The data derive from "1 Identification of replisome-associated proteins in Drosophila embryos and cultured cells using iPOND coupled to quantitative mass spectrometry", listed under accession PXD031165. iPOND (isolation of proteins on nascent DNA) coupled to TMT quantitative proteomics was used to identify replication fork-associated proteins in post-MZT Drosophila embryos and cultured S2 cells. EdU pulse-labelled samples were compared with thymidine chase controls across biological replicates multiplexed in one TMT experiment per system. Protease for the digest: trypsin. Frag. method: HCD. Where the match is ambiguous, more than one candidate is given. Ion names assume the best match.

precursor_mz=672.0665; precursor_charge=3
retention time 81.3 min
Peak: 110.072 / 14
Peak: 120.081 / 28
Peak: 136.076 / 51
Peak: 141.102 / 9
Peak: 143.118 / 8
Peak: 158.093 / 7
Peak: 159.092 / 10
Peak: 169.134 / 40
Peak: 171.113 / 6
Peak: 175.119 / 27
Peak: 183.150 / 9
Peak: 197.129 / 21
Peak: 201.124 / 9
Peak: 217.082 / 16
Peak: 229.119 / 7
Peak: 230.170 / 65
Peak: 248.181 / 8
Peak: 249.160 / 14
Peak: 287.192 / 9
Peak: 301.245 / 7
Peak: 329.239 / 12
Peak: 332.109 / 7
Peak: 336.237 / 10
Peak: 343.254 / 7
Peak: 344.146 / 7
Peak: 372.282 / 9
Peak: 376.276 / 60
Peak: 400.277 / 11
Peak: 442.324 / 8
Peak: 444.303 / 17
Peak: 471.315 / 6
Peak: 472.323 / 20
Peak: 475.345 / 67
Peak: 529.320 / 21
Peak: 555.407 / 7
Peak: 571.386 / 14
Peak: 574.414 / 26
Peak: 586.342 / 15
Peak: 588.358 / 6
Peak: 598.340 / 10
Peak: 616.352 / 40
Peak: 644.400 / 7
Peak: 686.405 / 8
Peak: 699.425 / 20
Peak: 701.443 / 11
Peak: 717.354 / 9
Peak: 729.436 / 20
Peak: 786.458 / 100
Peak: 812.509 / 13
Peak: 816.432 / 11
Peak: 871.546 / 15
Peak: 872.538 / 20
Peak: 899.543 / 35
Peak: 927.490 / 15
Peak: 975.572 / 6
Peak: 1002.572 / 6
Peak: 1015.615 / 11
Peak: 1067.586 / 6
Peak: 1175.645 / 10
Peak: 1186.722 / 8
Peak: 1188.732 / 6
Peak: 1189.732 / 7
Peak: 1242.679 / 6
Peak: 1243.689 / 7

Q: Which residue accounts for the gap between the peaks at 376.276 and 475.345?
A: Peak-to-peak difference 99.069; matches valine (V), residue mass 99.068.

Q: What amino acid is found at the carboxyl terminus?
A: K (lysine).

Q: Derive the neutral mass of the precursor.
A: 2013.178 Da [(m/z − 1.00728) × 3].

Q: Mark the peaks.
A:
  230.17 intact tag
  287.19 b1
  332.11 int DDT
  336.24 y4++
  344.15 int LDD
  372.28 a2
  376.28 y1
  400.28 b2
  475.35 y2
  529.32 b3
  574.41 y3
  588.36 a4
  598.34 b4-H2O
  616.35 b4
  701.44 a5
  729.44 b5
  786.46 b6
  871.55 a7
  899.54 b7
  1002.57 y7
  1242.68 b10
  1243.69 b10 isotope

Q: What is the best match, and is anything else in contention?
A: [TMT6plex]-GIESLGLLDDTPVVK[TMT6plex], probability 0.99

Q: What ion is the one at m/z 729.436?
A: m/z 729.436 corresponds to b5, i.e. the first 5 residues (GIESL), charge 1+.

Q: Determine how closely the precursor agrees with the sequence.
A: Expected m/z 672.0661; deviation +0.7 ppm.

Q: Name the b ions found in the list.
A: b1, b2, b3, b4, b5, b6, b7 and b10.

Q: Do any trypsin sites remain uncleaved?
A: It has none.